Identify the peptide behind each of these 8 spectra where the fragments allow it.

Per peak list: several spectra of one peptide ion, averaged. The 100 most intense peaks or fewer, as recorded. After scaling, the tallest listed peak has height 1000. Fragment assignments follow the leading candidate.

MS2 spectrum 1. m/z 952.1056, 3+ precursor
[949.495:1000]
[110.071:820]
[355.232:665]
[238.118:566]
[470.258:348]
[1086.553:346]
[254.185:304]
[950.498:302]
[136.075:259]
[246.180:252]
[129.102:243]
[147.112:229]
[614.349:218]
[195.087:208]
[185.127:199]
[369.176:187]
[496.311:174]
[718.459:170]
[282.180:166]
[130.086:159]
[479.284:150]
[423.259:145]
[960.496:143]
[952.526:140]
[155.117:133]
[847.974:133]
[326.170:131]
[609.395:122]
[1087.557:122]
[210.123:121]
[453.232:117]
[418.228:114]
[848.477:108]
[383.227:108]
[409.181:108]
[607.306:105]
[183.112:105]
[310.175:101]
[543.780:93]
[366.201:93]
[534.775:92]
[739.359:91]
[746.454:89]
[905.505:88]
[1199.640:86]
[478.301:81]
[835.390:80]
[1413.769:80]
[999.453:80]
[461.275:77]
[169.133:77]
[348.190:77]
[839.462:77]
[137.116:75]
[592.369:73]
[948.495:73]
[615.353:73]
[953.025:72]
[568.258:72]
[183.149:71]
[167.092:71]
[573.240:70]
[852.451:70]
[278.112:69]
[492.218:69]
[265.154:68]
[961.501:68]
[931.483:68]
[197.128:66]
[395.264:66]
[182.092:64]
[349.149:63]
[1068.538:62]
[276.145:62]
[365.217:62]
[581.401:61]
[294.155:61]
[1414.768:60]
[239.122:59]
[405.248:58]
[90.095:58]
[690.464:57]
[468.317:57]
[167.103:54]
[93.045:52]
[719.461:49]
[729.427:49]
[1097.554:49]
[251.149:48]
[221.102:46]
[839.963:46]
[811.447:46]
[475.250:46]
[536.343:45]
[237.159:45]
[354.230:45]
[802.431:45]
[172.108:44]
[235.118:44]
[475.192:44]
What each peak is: H immonium 110.071; Y immonium 136.075; y2 246.180; y1-H2O 129.102; y1 147.112; y6 614.349; y1-NH3 130.086; y10 960.496; y4 418.228; y6 M+1 615.353; y10 M+1 961.501; y11 1097.554; y8 802.431
What it could be:
1. Q[-17.0265]MAMHGVDTPIDYLN[+0.9840]SHGTSTPVGDVK: probable, 90%

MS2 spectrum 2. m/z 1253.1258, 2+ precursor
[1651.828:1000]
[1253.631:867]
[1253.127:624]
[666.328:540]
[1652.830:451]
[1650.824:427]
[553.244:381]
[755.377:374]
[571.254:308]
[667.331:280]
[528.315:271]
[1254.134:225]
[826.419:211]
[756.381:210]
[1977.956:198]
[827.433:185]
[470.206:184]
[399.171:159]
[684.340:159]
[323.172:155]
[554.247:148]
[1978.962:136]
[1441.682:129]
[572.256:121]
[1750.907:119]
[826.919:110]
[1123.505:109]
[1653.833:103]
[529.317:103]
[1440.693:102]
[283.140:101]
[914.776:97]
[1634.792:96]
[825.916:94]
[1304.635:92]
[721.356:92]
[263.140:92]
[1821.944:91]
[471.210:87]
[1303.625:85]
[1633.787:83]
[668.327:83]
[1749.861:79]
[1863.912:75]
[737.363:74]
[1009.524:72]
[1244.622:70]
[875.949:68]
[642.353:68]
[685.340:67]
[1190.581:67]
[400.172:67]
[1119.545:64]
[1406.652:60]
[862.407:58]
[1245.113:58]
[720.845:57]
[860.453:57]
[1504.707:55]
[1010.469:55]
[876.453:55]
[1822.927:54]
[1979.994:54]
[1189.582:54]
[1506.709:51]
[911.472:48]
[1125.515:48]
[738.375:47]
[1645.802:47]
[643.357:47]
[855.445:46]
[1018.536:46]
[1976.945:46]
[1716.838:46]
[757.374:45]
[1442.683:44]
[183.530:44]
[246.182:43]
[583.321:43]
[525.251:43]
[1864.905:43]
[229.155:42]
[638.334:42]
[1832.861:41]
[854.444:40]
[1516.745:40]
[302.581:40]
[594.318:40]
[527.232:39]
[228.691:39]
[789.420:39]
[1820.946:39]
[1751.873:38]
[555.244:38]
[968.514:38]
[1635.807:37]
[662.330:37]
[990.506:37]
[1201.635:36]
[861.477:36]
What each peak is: y15 1651.828; precursor++ M+1 1253.631; precursor++ 1253.127; b7-H2O 666.328; y15 M+1 1652.830; b6-H2O 553.244; b8 755.377; b6 571.254; b7-H2O M+1 667.331; y5 528.315; precursor++ M+2 1254.134; y15++ 826.419; b8 M+1 756.381; b19 1977.956; y15++ M+2 827.433; b5 470.206; b4 399.171; b7 684.340; b6-H2O M+1 554.247; b19 M+1 1978.962; y13 1441.682; b6 M+1 572.256; y16 1750.907; y15++ M+1 826.919; y15 M+2 1653.833; y5 M+1 529.317; int PNA 283.140; y15-NH3 1634.792; y12 1304.635; y13++ 721.356; y17 1821.944; b5 M+1 471.210; y15-H2O 1633.787; b7-H2O M+2 668.327; b18 1863.912; b8-H2O 737.363; y19-H2O++ 1009.524; precursor-NH3++ 1244.622; y16++ 875.949; y6 642.353; b7 M+1 685.340; y11 M+1 1190.581; b4 M+1 400.172; y21++ 1119.545; precursor-NH3++ M+1 1245.113; y8 860.453; y16++ M+1 876.453; y17 M+1 1822.927; b19 M+2 1979.994; y11 1189.582; y17++ 911.472; b8-NH3 738.375; b16 1645.802; y6 M+1 643.357; y19++ 1018.536; b17 1716.838; b8 M+2 757.374; y13 M+1 1442.683; y2 246.182; b18 M+1 1864.905; y2-NH3 229.155; b9 854.444; b15 1516.745; y7 789.420; b6-H2O M+2 555.244; y15-NH3 M+1 1635.807; b12 1201.635
What it could be:
1. Q[-17.0265]VGMATLAVPIHN[+0.9840]AEEAFNPNAVK: confident, 99%

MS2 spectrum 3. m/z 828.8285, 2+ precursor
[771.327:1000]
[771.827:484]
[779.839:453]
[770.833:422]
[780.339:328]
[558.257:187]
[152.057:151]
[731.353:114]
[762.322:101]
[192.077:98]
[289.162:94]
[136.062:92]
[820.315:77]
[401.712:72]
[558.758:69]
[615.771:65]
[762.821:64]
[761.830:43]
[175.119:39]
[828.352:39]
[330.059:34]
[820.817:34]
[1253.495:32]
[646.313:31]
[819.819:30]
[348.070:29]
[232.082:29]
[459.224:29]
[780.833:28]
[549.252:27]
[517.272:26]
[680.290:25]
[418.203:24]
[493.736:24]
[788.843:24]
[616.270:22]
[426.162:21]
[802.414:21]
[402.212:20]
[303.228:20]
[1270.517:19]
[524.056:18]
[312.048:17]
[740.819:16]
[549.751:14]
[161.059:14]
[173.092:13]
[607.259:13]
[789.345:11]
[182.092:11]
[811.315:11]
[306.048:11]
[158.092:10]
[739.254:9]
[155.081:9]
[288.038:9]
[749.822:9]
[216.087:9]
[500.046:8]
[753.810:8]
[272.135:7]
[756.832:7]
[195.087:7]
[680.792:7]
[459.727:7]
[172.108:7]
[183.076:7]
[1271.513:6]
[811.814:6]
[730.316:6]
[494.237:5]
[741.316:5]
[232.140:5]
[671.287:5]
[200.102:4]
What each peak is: precursor-H3PO4++ 779.839; precursor-H3PO4++ M+1 780.339; y10-H3PO4++ 558.257; y3 289.162; precursor-NH3++ 820.315; y7++ 401.712; y10-H3PO4++ M+1 558.758; y11-H3PO4++ 615.771; y1 175.119; precursor-NH3++ M+1 820.817; y6 646.313; precursor-H2O++ 819.819; y8++ 459.224; precursor-H3PO4++ M+2 780.833; y5 517.272; y12-H3PO4++ 680.290; y4 418.203; y9-H3PO4++ 493.736; y11-H3PO4++ M+1 616.270; b4-H2O 426.162; y7 802.414; y7++ M+1 402.212; b11-H3PO4 1270.517; b2-H2O 182.092; y1-NH3 158.092; y3-NH3 272.135; y12-H3PO4++ M+1 680.792; y8++ M+1 459.727; a2 172.108; b2-NH3 183.076; b11-H3PO4 M+1 1271.513; y9-H3PO4++ M+1 494.237; y2 232.140; b2 200.102
What it could be:
1. QAEDES[+79.9663]DREVEGGR: confident, 99%

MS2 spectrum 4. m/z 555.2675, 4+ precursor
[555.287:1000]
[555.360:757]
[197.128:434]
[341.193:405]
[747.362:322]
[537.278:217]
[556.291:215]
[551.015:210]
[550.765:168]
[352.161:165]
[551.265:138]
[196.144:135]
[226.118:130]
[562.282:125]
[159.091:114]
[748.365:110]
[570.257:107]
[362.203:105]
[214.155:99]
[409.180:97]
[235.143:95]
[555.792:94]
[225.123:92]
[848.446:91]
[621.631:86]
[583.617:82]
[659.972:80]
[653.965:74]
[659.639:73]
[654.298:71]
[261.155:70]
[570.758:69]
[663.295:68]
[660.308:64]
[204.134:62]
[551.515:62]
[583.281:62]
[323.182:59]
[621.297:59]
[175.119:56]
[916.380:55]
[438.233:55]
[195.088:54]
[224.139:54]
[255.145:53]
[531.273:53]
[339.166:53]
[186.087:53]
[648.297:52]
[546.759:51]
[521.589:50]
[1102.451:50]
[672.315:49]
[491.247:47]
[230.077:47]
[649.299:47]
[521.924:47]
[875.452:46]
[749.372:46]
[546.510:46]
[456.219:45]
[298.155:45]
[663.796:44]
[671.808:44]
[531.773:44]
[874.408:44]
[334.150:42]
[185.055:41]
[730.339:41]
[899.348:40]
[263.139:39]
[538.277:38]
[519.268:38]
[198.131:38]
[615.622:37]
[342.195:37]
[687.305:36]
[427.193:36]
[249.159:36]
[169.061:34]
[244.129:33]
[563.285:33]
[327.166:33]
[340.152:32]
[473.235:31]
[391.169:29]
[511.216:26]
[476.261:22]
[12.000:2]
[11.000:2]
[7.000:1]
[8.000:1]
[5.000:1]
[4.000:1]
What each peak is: y7 747.362; precursor-NH3++++ 551.015; precursor-H2O++++ 550.765; precursor-NH3++++ M+1 551.265; y5 562.282; W immonium 159.091; y7 M+1 748.365; b10-H2O++ 570.257; y3 362.203; a2 214.155; b2-NH3 225.123; y16+++ M+1 621.631; y15+++ M+1 583.617; y17+++ M+1 659.972; y17+++ 659.639; y2 261.155; b10-H2O++ M+1 570.758; b11-H2O++ 663.295; y17+++ M+2 660.308; precursor-NH3++++ M+2 551.515; y15+++ 583.281; y16+++ 621.297; y8++ 438.233; b2-H2O 224.139; y9++ 531.273; b3-H2O 339.166; int GQ 186.087; y13+++ 521.589; y4 491.247; int DN 230.077; y13+++ M+1 521.924; y8 875.452; y7 M+2 749.372; b11-H2O++ M+1 663.796; y9++ M+1 531.773; y7-NH3 730.339; y2-NH3 244.129; y5 M+1 563.285; b3-NH3 340.152; y4-H2O 473.235; b5-NH3 511.216
What it could be:
1. QLDNGQSREEWKGQAETNK: confident, 99%

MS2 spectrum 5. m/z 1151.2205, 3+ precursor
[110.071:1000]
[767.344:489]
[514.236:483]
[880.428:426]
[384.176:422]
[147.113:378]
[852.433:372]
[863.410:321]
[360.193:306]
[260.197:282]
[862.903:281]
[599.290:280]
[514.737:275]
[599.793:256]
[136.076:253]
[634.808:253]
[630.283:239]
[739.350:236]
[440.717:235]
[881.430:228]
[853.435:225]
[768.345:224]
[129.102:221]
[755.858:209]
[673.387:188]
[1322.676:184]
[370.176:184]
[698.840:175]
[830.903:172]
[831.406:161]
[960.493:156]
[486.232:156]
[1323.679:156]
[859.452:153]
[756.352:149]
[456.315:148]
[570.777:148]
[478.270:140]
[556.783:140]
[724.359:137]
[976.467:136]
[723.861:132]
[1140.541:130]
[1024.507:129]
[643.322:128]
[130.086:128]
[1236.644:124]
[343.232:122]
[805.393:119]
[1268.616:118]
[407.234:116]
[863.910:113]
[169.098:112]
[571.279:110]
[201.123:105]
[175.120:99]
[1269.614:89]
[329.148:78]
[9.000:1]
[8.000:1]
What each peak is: H immonium 110.071; b7 767.344; b9++ 514.236; b8 880.428; b7++ 384.176; y1 147.113; a8 852.433; b16++ M+1 863.410; y7-H2O++ 360.193; y2 260.197; b16++ 862.903; b11++ 599.290; b9++ M+1 514.737; b11++ M+1 599.793; b12++ 634.808; b6 630.283; a7 739.350; b8++ 440.717; b8 M+1 881.430; a8 M+1 853.435; b7 M+1 768.345; y1-H2O 129.102; b14++ 755.858; y7-CH4SO 673.387; y14-CH4SO 1322.676; b13++ 698.840; y10-CH4SO 960.493; b4 486.232; y14-CH4SO M+1 1323.679; y9-CH4SO 859.452; b14++ M+1 756.352; b10++ 570.777; y4 478.270; b10 1140.541; y10 1024.507; y1-NH3 130.086; y3-CH4SO 343.232; b15++ 805.393; b12 1268.616; y3 407.234; b16++ M+2 863.910; b10++ M+1 571.279; int LS 201.123; b12 M+1 1269.614; int NVD 329.148
What it could be:
1. REAEGSHIM[+15.9949]LGAQNVDLN[+0.9840]LSGAFTGETSAAM[+15.9949]LK: confident, 99%

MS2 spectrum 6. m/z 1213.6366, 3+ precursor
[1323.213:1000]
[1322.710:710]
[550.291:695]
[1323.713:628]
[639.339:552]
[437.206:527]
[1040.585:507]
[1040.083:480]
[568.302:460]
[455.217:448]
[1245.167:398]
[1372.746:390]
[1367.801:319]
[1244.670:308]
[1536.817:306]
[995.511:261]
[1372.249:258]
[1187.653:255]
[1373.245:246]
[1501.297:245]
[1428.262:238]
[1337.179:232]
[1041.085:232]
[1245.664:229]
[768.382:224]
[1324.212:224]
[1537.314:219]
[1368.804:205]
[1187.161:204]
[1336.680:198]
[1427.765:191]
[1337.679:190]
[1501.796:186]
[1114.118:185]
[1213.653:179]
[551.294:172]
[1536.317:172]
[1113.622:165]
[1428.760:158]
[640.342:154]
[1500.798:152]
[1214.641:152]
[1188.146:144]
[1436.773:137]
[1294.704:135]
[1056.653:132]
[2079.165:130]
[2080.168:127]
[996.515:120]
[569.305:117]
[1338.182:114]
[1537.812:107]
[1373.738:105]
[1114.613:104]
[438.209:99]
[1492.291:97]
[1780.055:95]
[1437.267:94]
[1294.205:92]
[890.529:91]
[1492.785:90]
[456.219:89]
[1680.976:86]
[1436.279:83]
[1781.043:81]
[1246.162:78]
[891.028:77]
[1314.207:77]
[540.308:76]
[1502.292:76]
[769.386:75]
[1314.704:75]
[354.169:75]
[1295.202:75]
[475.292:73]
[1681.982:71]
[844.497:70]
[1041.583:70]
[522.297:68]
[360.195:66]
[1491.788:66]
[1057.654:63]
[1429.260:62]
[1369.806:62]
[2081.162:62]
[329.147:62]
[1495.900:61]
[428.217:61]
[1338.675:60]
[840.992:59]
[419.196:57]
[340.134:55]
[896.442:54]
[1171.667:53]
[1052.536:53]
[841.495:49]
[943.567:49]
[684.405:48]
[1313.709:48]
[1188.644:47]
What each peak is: y25++ M+1 1323.213; y25++ 1322.710; b5-H2O 550.291; y25++ M+2 1323.713; b6 639.339; b4-H2O 437.206; y20++ M+1 1040.585; y20++ 1040.083; b5 568.302; b4 455.217; y23++ M+1 1245.167; y26++ M+1 1372.746; y13 1367.801; y23++ 1244.670; y29++ M+1 1536.817; b9 995.511; y26++ 1372.249; y22++ M+1 1187.653; y26++ M+2 1373.245; y28++ M+1 1501.297; y27-NH3++ M+1 1428.262; y20++ M+2 1041.085; y23++ M+2 1245.664; b7 768.382; y25++ M+3 1324.212; y29++ M+2 1537.314; y13 M+1 1368.804; y22++ 1187.161; y27-NH3++ 1427.765; y28++ M+2 1501.796; y21++ M+1 1114.118; precursor+++ 1213.653; b5-H2O M+1 551.294; y29++ 1536.317; y21++ 1113.622; y27-NH3++ M+2 1428.760; b6 M+1 640.342; y28++ 1500.798; y22++ M+2 1188.146; y27++ M+1 1436.773; y24++ M+1 1294.704; y10 1056.653; y20 2079.165; y20 M+1 2080.168; b9 M+1 996.515; b5 M+1 569.305; y29++ M+3 1537.812; y26++ M+3 1373.738; y21++ M+2 1114.613; b4-H2O M+1 438.209; y28-H2O++ M+1 1492.291; y17 1780.055; y27++ M+2 1437.267; y24++ 1294.205; y17++ 890.529; y28-H2O++ M+2 1492.785; int PSDVG 456.219; y16 1680.976; y27++ 1436.279; y17 M+1 1781.043; y23++ M+3 1246.162; y17++ M+1 891.028; y25-H2O++ M+1 1314.207; a5 540.308; y28++ M+3 1502.292; b7 M+1 769.386; y25-H2O++ M+2 1314.704; b3 354.169; y24++ M+2 1295.202; y4 475.292; y16 M+1 1681.982; y8 844.497; y20++ M+3 1041.583; y28-H2O++ 1491.788; y10 M+1 1057.654; y27-NH3++ M+3 1429.260; y13 M+2 1369.806; y20 M+2 2081.162; int AEQ 329.147; y14 1495.900; int AEQV 428.217; y16++ 840.992; int GVDF 419.196; b8 896.442; y11 1171.667; b10 1052.536; y16++ M+1 841.495; y9 943.567; y13++ 684.405; y25-H2O++ 1313.709; y22++ M+3 1188.644
What it could be:
1. Q[-17.0265]LETLAEQVGVDFFPSDVGQKPVDIVNAALKEAK: confident, 99%

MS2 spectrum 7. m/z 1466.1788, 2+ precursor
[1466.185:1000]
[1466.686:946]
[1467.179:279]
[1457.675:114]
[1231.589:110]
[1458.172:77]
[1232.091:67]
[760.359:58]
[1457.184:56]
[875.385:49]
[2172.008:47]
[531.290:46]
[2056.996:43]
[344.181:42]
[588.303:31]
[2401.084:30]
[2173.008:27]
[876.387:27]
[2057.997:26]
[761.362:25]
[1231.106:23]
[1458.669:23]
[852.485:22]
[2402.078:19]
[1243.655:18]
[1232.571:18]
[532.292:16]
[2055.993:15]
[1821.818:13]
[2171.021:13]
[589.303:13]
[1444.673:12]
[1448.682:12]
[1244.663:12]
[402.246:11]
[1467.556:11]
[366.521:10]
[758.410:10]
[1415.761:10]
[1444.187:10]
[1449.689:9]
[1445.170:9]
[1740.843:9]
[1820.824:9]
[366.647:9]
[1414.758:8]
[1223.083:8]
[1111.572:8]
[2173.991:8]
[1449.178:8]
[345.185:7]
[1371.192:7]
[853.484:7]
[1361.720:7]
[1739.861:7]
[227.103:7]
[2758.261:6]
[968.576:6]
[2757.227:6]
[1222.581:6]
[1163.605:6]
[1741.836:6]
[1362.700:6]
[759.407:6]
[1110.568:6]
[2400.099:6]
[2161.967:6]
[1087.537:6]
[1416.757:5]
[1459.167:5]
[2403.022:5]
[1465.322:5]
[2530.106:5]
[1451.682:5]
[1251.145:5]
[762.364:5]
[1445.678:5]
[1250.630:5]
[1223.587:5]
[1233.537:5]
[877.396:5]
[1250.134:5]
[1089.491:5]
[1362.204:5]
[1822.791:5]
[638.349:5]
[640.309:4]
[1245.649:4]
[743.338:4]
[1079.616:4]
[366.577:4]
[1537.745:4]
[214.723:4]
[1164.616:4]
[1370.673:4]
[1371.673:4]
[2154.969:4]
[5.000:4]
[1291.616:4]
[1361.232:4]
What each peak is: precursor++ 1466.185; precursor++ M+1 1466.686; precursor++ M+2 1467.179; precursor-NH3++ 1457.675; y23++ 1231.589; precursor-NH3++ M+1 1458.172; y23++ M+1 1232.091; y6 760.359; precursor-H2O++ 1457.184; y7 875.385; b21 2172.008; y4 531.290; b20 2056.996; b23 2401.084; b21 M+1 2173.008; y7 M+1 876.387; b20 M+1 2057.997; y6 M+1 761.362; precursor-NH3++ M+2 1458.669; b23 M+1 2402.078; y4 M+1 532.292; y17 M+1 1821.818; y3 402.246; y17 1820.824; y23-H2O++ M+1 1223.083; b10 1111.572; b21 M+2 2173.991; b26 M+1 2758.261; b26 2757.227; y23-H2O++ 1222.581; y20-NH3 2161.967; precursor-NH3++ M+3 1459.167; b24 2530.106; y6 M+2 762.364; y23-H2O++ M+2 1223.587; y11 1233.537; y7 M+2 877.396; y9 1089.491; y17 M+2 1822.791; b6 640.309; y6-NH3 743.338; b21-NH3 2154.969
What it could be:
1. PWADAVISN[+0.9840]RPFAGNTGSVDDNDEVQR: likely, 65%
2. PWADAVISNRPFAGN[+0.9840]TGSVDDNDEVQR: unlikely, 35%
Positional isomers that this scan does not fully resolve.

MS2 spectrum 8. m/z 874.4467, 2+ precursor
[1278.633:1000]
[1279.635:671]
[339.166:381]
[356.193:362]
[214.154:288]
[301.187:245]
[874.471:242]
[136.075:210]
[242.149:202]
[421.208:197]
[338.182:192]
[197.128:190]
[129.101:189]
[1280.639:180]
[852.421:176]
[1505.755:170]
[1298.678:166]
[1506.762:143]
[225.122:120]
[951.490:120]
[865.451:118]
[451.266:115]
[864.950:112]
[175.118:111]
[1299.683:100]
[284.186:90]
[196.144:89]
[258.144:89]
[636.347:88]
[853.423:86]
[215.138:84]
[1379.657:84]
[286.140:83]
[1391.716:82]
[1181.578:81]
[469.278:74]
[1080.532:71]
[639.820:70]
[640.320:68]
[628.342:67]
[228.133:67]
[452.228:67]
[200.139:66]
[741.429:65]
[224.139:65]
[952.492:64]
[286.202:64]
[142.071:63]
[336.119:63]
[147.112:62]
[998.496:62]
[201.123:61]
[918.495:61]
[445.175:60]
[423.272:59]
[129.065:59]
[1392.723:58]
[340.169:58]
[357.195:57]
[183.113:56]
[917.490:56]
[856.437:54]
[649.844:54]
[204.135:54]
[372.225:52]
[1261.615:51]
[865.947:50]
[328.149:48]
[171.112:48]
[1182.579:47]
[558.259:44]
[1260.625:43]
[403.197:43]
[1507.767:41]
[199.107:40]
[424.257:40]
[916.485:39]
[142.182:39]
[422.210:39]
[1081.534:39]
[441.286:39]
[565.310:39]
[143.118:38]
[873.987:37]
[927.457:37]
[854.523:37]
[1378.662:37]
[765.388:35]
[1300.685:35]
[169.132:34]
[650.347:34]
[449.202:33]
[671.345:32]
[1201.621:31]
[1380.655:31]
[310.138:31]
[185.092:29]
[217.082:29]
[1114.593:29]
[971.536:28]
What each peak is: y11 1278.633; y11 M+1 1279.635; b3-H2O 339.166; a2 214.154; Y immonium 136.075; b2 242.149; y11 M+2 1280.639; y7 852.421; b2-NH3 225.122; y8 951.490; y1 175.118; y5 636.347; y7 M+1 853.423; y12 1391.716; y10 1181.578; y9 1080.532; y11++ 639.820; y11++ M+1 640.320; y3 452.228; b2-H2O 224.139; y8 M+1 952.492; y12 M+1 1392.723; b3-H2O M+1 340.169; y11-NH3 1261.615; int PTE 328.149; int PT-CO 171.112; y10 M+1 1182.579; y11-H2O 1260.625; int PT 199.107; y9 M+1 1081.534; y4 565.310; y6 765.388; int PTE-H2O 310.138; int SE 217.082
What it could be:
1. QIN[+0.9840]LPTEVSEAIYNR: confident, 99%

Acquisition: Derived from Escherichia coli. Peptide fragmentation: HCD.